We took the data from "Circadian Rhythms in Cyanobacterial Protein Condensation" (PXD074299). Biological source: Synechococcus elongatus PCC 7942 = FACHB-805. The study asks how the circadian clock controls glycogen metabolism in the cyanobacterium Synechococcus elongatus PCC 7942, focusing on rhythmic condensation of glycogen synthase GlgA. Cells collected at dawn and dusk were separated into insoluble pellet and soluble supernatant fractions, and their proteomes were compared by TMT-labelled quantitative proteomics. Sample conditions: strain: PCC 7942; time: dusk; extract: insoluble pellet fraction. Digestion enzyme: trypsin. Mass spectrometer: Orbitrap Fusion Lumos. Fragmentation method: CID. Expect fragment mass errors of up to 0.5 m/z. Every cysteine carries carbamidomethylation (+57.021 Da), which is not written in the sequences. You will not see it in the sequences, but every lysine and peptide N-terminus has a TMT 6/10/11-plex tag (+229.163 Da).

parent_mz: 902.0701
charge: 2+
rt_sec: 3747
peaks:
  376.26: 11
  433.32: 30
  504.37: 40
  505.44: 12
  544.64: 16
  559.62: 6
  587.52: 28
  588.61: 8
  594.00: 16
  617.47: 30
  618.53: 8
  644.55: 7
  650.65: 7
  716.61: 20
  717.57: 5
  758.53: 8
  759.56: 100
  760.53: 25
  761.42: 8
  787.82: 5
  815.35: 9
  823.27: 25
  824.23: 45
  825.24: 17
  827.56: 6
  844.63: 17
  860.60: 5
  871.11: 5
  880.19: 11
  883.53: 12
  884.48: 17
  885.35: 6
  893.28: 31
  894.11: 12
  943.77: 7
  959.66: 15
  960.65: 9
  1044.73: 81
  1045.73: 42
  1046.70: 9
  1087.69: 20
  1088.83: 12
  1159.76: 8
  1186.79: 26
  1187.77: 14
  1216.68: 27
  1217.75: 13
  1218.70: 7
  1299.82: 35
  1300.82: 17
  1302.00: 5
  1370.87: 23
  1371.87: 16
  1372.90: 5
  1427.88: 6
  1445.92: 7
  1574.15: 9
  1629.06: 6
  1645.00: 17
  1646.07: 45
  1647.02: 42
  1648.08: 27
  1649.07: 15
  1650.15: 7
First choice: KGDTVQVIAGK (prob. 99%)
Mods: only the fixed ones | Monoisotopic mass: 1802.1234 Da | Precursor mass error: +1.2 ppm | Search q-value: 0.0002 | From protein: Large ribosomal subunit protein uL24 (rplX, Q31L18) | Species: Synechococcus elongatus | Neutral mass: 1802.126 Da | Residues whose order the peaks leave open: none
Fragment matches: y1 = 376.26, y2 = 433.32, y3 = 504.37, y3 iso1 = 505.44, b6^2+ = 544.64, a1 = 559.62, b1 = 587.52, b1 iso1 = 588.61, b7^2+ = 594.00, y4 = 617.47, y4 iso1 = 618.53, b2 = 644.55, b8^2+ = 650.65, y5 = 716.61, y5 iso1 = 717.57, b3 = 759.56, b3 iso1 = 760.53, y6-NH3 = 827.56, y6 = 844.63, b4 = 860.60, p-H2O^2+ = 893.28, y7 = 943.77, b5 = 959.66, b5 iso1 = 960.65, y8 = 1044.73, y8 iso1 = 1045.73, b6 = 1087.69, b6 iso1 = 1088.83, y9 = 1159.76, b7 = 1186.79, b7 iso1 = 1187.77, y10 = 1216.68, y10 iso1 = 1217.75, b8 = 1299.82, b8 iso1 = 1300.82, b9 = 1370.87, b9 iso1 = 1371.87, b10 = 1427.88